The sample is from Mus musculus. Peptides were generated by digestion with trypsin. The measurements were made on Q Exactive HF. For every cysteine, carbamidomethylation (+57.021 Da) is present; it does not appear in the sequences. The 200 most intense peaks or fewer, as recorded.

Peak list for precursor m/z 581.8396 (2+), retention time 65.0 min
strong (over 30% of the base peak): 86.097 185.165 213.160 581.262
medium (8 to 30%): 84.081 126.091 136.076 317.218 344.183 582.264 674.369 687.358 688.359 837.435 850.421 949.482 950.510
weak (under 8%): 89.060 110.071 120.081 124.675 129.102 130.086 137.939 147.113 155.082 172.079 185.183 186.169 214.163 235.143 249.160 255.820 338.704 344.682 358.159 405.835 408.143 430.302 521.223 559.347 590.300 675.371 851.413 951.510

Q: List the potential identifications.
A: LVLYDEIK(ac)K
Posterior probability: 0.99
Also possible: none

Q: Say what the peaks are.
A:
a2 185.17
imm L/I 86.10
b2 213.16
y2 317.22
y7 950.51
imm Y 136.08
imm K(ac)-NH3 126.09
y6 837.44
imm K-NH3 84.08
y5 674.37
y3 430.30
internal LYDE 521.22
y1 147.11
a2 isotope 186.17
internal YDE 408.14
b2 isotope 214.16
y1-H2O 129.10
y4 559.35
y7 isotope 951.51
y5 isotope 675.37
y1-NH3 130.09
internal DEI 358.16

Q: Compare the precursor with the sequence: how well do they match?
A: The error is +0.1 ppm relative to the theoretical m/z of 581.8395.

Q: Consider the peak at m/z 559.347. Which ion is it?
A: Assignment for m/z 559.347: y4, i.e. the last 4 residues (EIKK), charge 1+.

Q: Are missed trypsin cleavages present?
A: None.